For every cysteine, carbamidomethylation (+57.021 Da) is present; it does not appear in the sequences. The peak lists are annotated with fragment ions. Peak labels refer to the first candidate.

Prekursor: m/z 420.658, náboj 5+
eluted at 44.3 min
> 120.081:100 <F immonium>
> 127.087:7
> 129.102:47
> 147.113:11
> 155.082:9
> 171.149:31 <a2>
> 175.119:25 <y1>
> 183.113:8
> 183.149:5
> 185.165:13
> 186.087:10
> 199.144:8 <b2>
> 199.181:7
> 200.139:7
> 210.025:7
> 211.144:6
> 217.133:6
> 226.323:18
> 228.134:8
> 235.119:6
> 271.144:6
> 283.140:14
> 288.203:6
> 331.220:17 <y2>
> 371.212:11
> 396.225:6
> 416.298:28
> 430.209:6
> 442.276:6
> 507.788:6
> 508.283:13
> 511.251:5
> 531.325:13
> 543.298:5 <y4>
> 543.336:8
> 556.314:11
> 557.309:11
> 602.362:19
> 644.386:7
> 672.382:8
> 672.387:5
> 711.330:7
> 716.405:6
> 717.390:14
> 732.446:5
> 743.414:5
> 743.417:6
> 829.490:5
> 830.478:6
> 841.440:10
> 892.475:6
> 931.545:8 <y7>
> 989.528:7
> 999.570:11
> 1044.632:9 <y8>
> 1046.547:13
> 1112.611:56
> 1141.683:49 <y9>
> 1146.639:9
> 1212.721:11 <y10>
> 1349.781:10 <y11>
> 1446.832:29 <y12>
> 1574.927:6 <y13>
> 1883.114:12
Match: VVQVVKPHAPLIKFPN[Deamidated]RR
Conf.: confident
Mods: deamidation on N16; Intensity explained: 36%; Bond coverage: 11 of 17; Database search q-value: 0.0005; Observed mass: 2098.254 Da

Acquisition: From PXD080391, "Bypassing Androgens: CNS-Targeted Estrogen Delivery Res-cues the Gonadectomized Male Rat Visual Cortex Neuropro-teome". The sample was taken from Rattus norvegicus. Visual cortex homogenized in 8 M urea, reduced, alkylated, trypsin digested, C18 cleanup; nanoLC on PepMap Neo C18 with Orbitrap Exploris 480, positive mode, DDA (90 min gradient) and DIA (60 min, variable 8 m/z windows). Enzyme: trypsin. Instrument | Orbitrap Exploris 480.